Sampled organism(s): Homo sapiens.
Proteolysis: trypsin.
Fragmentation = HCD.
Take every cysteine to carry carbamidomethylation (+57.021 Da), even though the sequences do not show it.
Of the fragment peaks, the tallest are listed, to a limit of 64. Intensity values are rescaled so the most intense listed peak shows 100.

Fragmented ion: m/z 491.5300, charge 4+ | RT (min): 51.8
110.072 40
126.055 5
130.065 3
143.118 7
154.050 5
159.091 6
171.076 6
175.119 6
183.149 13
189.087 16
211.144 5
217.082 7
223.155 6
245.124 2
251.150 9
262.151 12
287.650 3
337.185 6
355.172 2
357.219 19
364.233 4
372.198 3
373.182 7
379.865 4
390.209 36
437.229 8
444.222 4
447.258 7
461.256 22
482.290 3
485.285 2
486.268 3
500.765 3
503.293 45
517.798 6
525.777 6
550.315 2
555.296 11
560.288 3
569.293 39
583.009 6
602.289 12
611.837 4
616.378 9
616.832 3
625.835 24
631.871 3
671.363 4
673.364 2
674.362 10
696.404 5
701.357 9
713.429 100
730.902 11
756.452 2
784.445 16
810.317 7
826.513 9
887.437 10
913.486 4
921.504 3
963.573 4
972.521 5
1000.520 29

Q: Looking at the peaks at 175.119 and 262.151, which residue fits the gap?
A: Measured gap 87.032 versus residue mass 87.032: a match to serine (S).

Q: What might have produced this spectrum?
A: SEGRTAVWLHIPILQSR
Match probability: 0.90
Other possibilities: nothing close

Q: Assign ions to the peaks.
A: 175.119 -> y1; 262.151 -> y2; 390.209 -> y3; 503.293 -> y4; 616.378 -> y5; 713.429 -> y6; 357.219 -> y6(2+); 826.513 -> y7; 963.573 -> y8; 482.290 -> y8(2+); 631.871 -> y10(2+); 583.009 -> y15(3+); 217.082 -> b2; 602.289 -> b6; 701.357 -> b7; 887.437 -> b8; 444.222 -> b8(2+); 1000.520 -> b9; 500.765 -> b9(2+); 569.293 -> b10(2+); 379.865 -> b10(3+); 625.835 -> b11(2+); 674.362 -> b12(2+); 730.902 -> b13(2+); 245.124 -> y2-NH3; 372.198 -> y3-H2O; 373.182 -> y3-NH3; 485.285 -> y4-H2O; 486.268 -> y4-NH3; 696.404 -> y6-NH3; 560.288 -> b10-H2O(2+); 616.832 -> b11-H2O(2+); 189.087 -> a2; 673.364 -> a7; 972.521 -> a9; 183.149 -> internal-IP-CO; 211.144 -> internal-IP; 223.155 -> internal-LH-CO; 251.150 -> internal-LH; 364.233 -> internal-LHI; 437.229 -> internal-WLH; 550.315 -> internal-WLHI; 110.072 -> imm H; 159.091 -> imm W

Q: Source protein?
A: Nucleoside diphosphate-linked moiety X motif 6 (NUDT6, P53370), residues 87 to 103.